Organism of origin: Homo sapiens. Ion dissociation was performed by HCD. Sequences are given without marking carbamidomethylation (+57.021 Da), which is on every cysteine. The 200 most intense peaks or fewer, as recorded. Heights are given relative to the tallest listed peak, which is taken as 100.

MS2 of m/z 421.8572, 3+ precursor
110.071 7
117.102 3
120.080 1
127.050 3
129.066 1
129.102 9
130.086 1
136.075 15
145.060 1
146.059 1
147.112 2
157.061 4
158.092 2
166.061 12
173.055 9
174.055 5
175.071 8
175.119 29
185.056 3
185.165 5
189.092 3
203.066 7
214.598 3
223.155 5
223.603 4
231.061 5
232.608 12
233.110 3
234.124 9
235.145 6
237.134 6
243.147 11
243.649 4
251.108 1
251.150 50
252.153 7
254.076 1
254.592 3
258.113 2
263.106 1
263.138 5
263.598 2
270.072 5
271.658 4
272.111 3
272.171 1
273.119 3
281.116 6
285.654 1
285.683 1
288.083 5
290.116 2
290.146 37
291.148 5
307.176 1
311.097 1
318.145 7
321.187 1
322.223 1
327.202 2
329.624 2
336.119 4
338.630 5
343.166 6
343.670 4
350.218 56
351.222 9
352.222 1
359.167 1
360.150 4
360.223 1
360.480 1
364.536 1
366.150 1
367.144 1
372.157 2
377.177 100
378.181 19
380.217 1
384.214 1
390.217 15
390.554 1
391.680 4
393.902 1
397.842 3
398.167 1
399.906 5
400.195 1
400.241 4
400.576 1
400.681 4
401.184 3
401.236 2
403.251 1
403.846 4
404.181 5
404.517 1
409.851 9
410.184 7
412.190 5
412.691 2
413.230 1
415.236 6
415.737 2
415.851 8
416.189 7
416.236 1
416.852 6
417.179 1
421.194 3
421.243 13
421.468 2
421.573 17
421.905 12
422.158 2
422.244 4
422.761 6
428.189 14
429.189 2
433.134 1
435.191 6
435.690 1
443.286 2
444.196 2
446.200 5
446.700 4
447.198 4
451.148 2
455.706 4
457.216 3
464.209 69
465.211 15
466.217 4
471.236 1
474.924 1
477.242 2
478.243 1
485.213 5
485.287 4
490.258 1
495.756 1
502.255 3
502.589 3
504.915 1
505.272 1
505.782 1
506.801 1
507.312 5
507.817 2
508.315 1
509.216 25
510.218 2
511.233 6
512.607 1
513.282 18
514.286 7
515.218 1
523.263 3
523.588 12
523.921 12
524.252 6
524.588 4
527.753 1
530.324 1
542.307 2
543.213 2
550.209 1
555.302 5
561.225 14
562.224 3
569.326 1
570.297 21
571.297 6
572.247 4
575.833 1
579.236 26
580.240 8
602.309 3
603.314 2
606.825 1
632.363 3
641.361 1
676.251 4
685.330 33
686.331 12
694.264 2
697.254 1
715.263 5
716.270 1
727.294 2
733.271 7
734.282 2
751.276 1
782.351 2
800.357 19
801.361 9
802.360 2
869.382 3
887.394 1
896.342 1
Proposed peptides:
  IHVYGDDSSDR - 0.99
Mods: none
Chemical formula: C52H78N16O21
Calculated monoisotopic mass: 1262.5527 Da
Precursor error: -2.3 ppm
Explained intensity: 64%
Neutral mass: 1262.550 Da
Residues whose order the peaks leave open: I1-H2
Matched peaks: 110.07 [imm H]; 136.08 [imm Y]; 145.06 [int GD-CO]; 157.06 [int SS-H2O]; 158.09 [y1-NH3]; 173.06 [int GD]; 175.07 [int SS]; 175.12 [y1]; 185.06 [int DS-H2O]; 189.09 [y3^2]; 203.07 [int DS]; 223.16 [a2]; 223.60 [y4-H2O^2]; 231.06 [int DD]; 232.61 [y4^2]; 233.11 [y4^2 M+1]; 235.15 [int VY-CO]; 237.13 [int HV]; 251.15 [b2]; 252.15 [b2 M+1]; 263.14 [int VY]; 273.12 [y2-NH3]; 281.12 [y5-H2O^2]; 285.65 [b5^2]; 288.08 [int GDD]; 290.15 [y2]; 291.15 [y2 M+1]; 322.22 [a3]; 336.12 [int YGD]; 338.63 [y6-H2O^2]; 343.17 [b6^2]; 343.67 [b6^2 M+1]; 350.22 [b3]; 351.22 [b3 M+1]; 352.22 [b3 M+2]; 359.17 [y3-H2O]; 360.15 [y3-NH3]; 367.14 [y7-H2O^2]; 377.18 [y3]; 378.18 [y3 M+1]; 391.68 [b7-H2O^2]; 400.20 [int HVY]; 400.68 [b7^2]; 401.18 [b7^2 M+1]; 415.85 [prec-H2O^3]; 416.19 [prec-H2O^3 M+1]; 435.19 [b8-H2O^2]; 435.69 [b8-H2O^2 M+1]; 444.20 [b8^2]; 446.20 [y4-H2O]; 451.15 [int YGDD]; 457.22 [int HVYG]; 464.21 [y4]; 465.21 [y4 M+1]; 466.22 [y4 M+2]; 485.29 [a4]; 513.28 [b4]; 514.29 [b4 M+1]; 542.31 [a5]; 561.23 [y5-H2O]; 562.22 [y5-H2O M+1]; 570.30 [b5]; 571.30 [b5 M+1]; 579.24 [y5]; 580.24 [y5 M+1]; 676.25 [y6-H2O]; 685.33 [b6]; 686.33 [b6 M+1]; 694.26 [y6]; 733.27 [y7-H2O]; 734.28 [y7-H2O M+1]; 782.35 [b7-H2O]; 800.36 [b7]; 801.36 [b7 M+1]; 802.36 [b7 M+2]; 869.38 [b8-H2O]; 887.39 [b8]; 896.34 [y8-H2O]